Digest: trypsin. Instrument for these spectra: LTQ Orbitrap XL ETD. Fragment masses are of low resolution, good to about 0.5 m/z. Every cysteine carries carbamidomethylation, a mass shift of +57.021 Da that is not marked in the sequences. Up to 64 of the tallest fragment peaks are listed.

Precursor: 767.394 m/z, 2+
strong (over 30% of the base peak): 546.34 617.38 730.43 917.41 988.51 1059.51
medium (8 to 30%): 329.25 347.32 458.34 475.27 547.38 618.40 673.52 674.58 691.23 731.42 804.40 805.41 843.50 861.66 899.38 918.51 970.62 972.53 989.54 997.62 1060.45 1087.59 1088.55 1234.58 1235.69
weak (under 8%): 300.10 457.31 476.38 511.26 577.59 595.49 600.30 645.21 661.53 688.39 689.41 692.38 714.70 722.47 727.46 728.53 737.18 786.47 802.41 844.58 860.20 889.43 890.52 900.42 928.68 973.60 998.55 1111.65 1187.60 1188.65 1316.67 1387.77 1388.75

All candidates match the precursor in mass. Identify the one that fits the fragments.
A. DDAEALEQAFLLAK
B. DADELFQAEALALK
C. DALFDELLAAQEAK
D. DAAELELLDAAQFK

The peptide is DALFDELLAAQEAK (C).

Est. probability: 0.99
Peak identities: {"347.32": "y3", "475.27": "y4", "546.34": "y5", "617.38": "y6", "730.43": "y7", "843.50": "y8", "972.53": "y9", "1087.59": "y10", "1234.58": "y11", "300.10": "b3", "691.23": "b6", "804.40": "b7", "917.41": "b8", "988.51": "b9", "1059.51": "b10", "1187.60": "b11", "1316.67": "b12", "1387.77": "b13", "329.25": "y3-H2O", "457.31": "y4-H2O", "600.30": "y6-NH3", "786.47": "b7-H2O", "899.38": "b8-H2O", "889.43": "a8", "476.38": "y4 isotope", "547.38": "y5 isotope", "618.40": "y6 isotope", "692.38": "b6 isotope", "731.42": "y7 isotope", "805.41": "b7 isotope", "844.58": "y8 isotope", "900.42": "b8-H2O isotope", "918.51": "b8 isotope", "973.60": "y9 isotope", "989.54": "b9 isotope", "1060.45": "b10 isotope", "1088.55": "y10 isotope", "1235.69": "y11 isotope", "1388.75": "b13 isotope"}